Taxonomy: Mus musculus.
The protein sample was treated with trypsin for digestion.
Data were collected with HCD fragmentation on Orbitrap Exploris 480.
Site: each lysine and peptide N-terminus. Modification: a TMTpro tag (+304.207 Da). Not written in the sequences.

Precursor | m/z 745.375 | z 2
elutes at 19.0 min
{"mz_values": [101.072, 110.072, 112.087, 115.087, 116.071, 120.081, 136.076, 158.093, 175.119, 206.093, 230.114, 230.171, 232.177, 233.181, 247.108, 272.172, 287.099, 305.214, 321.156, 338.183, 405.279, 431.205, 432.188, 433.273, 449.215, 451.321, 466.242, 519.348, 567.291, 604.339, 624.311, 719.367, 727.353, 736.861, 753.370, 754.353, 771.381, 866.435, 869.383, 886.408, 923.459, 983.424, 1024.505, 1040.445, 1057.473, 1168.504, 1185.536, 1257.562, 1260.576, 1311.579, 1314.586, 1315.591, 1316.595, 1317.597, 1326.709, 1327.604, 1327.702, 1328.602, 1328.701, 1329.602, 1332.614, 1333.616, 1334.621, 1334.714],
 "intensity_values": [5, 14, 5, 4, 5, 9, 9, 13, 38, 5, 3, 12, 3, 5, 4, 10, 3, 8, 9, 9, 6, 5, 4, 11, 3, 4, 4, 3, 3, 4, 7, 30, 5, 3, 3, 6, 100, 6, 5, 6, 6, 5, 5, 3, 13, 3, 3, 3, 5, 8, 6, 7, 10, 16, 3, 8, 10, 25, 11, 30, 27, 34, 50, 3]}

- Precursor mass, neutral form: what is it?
  With 1.00728 as the proton mass, (m/z − 1.00728) × 2 = 1488.735 Da.

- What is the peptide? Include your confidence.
  #1 QGNDFGTQYR	99%

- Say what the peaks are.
  imm(Q) 101.072 | imm(R-NH3) 112.087 | imm(F) 120.081 | imm(Y) 136.076 | y(1)-NH3 158.093 | y(1) 175.119 | int. TQ 230.114 | int. GND 287.099 | whole tag 305.214 | y(2)-NH3 321.156 | y(2) 338.183 | a(1) 405.279 | b(1) 433.273 | y(3)-NH3 449.215 | y(3) 466.242 | y(4) 567.291 | b(3) 604.339 | y(5) 624.311 | b(4) 719.367 | prec-NH3(2+) 736.861 | y(6)-H2O 753.370 | y(6)-NH3 754.353 | y(6) 771.381 | b(5) 866.435 | y(7)-NH3 869.383 | y(7) 886.408 | b(6) 923.459 | y(8)-NH3 983.424 | b(7) 1024.505 | y(9)-NH3 1040.445 | y(9) 1057.473

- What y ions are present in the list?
  y1, y2, y3, y4, y5, y6, y7 and y9.

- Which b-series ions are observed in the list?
  b1, b3, b4, b5, b6 and b7.